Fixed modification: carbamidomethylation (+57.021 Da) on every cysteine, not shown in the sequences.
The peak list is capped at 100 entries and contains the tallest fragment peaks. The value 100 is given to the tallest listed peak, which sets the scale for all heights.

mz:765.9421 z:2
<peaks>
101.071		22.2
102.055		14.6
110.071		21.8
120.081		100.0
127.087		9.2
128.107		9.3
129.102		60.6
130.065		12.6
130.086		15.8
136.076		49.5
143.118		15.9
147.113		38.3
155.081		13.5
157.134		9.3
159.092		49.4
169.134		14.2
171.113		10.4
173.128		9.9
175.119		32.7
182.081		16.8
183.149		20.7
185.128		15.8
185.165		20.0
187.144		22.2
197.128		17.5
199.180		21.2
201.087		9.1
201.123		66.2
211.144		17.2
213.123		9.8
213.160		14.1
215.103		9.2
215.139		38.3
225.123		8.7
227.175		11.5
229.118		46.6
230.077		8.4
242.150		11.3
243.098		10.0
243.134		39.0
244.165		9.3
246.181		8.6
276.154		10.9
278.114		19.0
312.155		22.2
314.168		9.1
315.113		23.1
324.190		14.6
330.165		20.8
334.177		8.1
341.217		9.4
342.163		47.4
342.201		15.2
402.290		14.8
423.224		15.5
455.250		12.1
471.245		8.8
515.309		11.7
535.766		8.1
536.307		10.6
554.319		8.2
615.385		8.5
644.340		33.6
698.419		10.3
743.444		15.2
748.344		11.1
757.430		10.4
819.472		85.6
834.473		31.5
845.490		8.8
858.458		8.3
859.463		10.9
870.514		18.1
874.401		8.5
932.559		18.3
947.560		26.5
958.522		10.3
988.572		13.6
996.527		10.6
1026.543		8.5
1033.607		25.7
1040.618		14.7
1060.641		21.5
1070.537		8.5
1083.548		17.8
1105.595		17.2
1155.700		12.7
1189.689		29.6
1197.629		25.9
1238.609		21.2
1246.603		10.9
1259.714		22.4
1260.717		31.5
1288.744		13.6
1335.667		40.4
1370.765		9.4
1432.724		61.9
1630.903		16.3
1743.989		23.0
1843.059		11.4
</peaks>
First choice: ELVELLFQEGLIK
Match probability: 0.99
Bond coverage: 6 of 12; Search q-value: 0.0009; Measured neutral mass: 1529.870 Da; Stretches of unproven order: E1-L2, F7-I12
Peak annotations:
ion	m/z
Imm-F	120.08
y1-H2O	129.10
b2	243.13
y1	147.11
a2	215.14
y7	834.47
y10	1189.69
y8	947.56
Imm-Q	101.07
y9	1060.64
y1-NH3	130.09
b3	342.20
b3-H2O	324.19
a1	102.06
y11	1288.74
precursor-NH3²⁺	757.43
b4	471.25
b2-H2O	225.12

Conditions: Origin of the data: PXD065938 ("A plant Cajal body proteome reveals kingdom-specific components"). The analysed material came from Nicotiana benthamiana. Conditions of this sample: material: leaf nuclear fractions and isolated Cajal bodies; extract: fluorescence-activated sorted nuclei and particles, crosslink reversed; method: label-free, Orbitrap Exploris 480, top20 HCD; pooled peak list. The peptides come from proteins digested with trypsin. These are deconvoluted peaks, so an ion of higher charge, the precursor included, can appear at its 1+ m/z.